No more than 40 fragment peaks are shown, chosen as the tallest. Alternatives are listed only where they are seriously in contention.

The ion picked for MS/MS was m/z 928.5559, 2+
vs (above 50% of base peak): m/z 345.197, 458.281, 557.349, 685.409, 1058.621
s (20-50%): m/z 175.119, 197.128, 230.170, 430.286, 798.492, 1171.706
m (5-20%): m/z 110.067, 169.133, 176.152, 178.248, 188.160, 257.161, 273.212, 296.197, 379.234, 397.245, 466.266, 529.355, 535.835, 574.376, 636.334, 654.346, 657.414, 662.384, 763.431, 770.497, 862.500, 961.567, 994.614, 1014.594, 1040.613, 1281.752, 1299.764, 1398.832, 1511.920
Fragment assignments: y(1) +R (175.12), y(6) (662.38), y(7) +T (763.43), y(8) +V (862.50), y(9) +V (961.57), y(10) +P (1058.62), y(11) +L (1171.71), y(12) +Q (1299.76), y(13) +V (1398.83), y(14) +L (1511.92), b(1) +(+229.16)-D (345.20), b(2) +L (458.28), b(3) +V (557.35), b(4) +Q (685.41), b(5) +L (798.49), b(7) +PV (994.61), b(10) +VTS (1281.75), y(2)-NH3 (257.16), y(10)-H2O (1040.61), a(2) (430.29), a(3) (529.36), a(4) (657.41), a(5) (770.50), int PV-CO (169.13), int PV (197.13), int PVV (296.20), int PVVT (397.25), cleaved tag (230.17)
What it could be:
1. (+229.16)-DLVQLPVVTSSTIVR (very strong, 99%)
Mods: a TMT 6/10/11-plex tag on the N-terminus | Calculated mass: 1855.0982 Da | Intensity explained: 88% | Cleavages seen: 11 of 14 | From protein: Protein transport protein Sec24A (SEC24A, O95486) | Protein positions: 416-430 | Organism: Homo sapiens

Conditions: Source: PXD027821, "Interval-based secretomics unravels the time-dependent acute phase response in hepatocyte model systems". This one is from Homo sapiens. The sample: material: secretome (cell culture supernatant). Cleaved with trypsin. MS used: Q Exactive.